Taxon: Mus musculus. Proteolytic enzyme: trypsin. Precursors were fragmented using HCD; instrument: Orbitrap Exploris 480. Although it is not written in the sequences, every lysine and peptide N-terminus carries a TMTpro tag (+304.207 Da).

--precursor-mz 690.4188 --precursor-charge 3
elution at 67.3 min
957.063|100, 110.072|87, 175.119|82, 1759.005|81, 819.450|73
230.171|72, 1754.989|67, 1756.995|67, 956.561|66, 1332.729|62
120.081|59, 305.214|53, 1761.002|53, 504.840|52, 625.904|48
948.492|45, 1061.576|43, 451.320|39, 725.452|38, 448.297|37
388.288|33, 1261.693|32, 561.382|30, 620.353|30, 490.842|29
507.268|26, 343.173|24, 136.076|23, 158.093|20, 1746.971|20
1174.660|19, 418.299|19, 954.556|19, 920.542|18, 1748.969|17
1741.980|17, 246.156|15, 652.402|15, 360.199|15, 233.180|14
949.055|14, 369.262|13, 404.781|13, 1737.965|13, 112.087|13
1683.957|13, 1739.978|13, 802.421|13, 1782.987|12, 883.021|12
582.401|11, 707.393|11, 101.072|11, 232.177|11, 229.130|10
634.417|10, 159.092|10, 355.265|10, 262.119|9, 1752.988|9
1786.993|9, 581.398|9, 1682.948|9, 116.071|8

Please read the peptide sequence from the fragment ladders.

Converting the precursor at m/z 690.4188 (3+) to neutral mass gives 2068.235 Da.

y ladder, read from the C-terminal end, beginning with water plus a proton (19.018):
y1 175.119: +156.101 = R
y2 246.156: +71.037 = A
y3 360.199: +114.043 = N
y4 507.268: +147.069 = F
y5 620.353: +113.085 = L/I
y7 819.450: +199.097 = maybe A + Q; order not shown
y8 948.492: +129.042 = E
y9 1061.576: +113.084 = L/I
y10 1174.660: +113.084 = L/I
y11 1261.693: +87.033 = S
y12 1332.729: +71.036 = A
Whole peptide (MH+) minus the last y ion: 736.51 = K(+304.21) with the terminal +304.21

Result: KASLLE{199.097}LFNAR, incomplete where a mass is shown. L is written for L/I.

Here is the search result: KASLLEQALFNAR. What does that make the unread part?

- QA: calculated 199.096, observed 199.097
Whole peptide: calculated 2068.229 Da, measured 2068.235.

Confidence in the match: confident, 99%
Annotation: Q immonium at 101.072, R-NH3 immonium at 112.087, F immonium at 120.081, y1-NH3 at 158.093, y1 at 175.119, y2-NH3 at 229.130, y2 at 246.156, internal FN at 262.119, tag ion at 305.214, y3-NH3 at 343.173, y3 at 360.199, b1++ at 369.262, b2++ at 404.781, b3++ at 448.297, b4++ at 504.840, y4 at 507.268, b5++ at 561.382, y5 at 620.353, b6++ at 625.904, b8++ at 725.452, y7-NH3 at 802.421, y7 at 819.450, y8 at 948.492, y9 at 1061.576, y10 at 1174.660, y11 at 1261.693, y12 at 1332.729